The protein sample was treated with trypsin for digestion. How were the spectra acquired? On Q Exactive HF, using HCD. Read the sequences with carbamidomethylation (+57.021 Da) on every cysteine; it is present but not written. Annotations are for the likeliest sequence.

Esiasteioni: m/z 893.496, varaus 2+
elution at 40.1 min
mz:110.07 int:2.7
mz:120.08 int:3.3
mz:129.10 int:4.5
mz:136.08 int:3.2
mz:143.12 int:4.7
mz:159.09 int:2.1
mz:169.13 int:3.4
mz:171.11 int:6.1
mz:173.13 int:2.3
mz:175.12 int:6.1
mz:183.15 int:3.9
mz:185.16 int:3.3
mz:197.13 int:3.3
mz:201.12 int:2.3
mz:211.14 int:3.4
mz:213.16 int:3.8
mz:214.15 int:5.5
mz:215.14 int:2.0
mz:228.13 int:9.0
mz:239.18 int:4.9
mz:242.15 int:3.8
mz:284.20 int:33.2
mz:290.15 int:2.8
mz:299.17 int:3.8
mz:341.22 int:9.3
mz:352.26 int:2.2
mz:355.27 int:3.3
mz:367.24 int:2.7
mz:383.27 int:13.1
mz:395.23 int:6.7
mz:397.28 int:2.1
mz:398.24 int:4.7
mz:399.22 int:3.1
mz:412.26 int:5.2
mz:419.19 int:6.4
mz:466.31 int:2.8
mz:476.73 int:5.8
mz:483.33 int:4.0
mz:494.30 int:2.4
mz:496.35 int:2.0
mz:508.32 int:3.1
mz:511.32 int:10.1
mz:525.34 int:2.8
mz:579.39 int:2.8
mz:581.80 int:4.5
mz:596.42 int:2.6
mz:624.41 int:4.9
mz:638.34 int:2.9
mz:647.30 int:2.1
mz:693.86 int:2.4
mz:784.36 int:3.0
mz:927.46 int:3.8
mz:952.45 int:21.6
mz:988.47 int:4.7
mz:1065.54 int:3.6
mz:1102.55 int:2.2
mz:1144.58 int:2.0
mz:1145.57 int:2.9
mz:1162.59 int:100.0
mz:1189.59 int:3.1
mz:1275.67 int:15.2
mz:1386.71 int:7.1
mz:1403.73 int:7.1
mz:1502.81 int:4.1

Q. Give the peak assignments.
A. 110.07 [imm(H)], 143.12 [a2], 171.11 [b2], 175.12 [y1], 183.15 [LP-CO internal], 185.16 [IV-CO internal], 211.14 [LP internal], 213.16 [IV internal], 214.15 [QL-CO internal], 228.13 [VQ internal], 242.15 [QL internal], 284.20 [b3], 290.15 [y2], 341.22 [IVQ internal], 355.27 [a4], 383.27 [b4], 419.19 [y3], 476.73 [y8²⁺], 483.33 [a5], 494.30 [b5-NH3], 511.32 [b5], 581.80 [y10²⁺], 596.42 [a6], 624.41 [b6], 638.34 [y11²⁺], 647.30 [y5], 693.86 [y12-NH3²⁺], 784.36 [y6], 952.45 [y8], 1065.54 [y9], 1144.58 [y10-H2O], 1145.57 [y10-NH3], 1162.59 [y10], 1275.67 [y11], 1386.71 [y12-NH3], 1403.73 [y12], 1502.81 [y13]

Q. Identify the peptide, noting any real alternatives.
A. GIIVQLPLPAHLDEDR
ID confidence: confident, 99%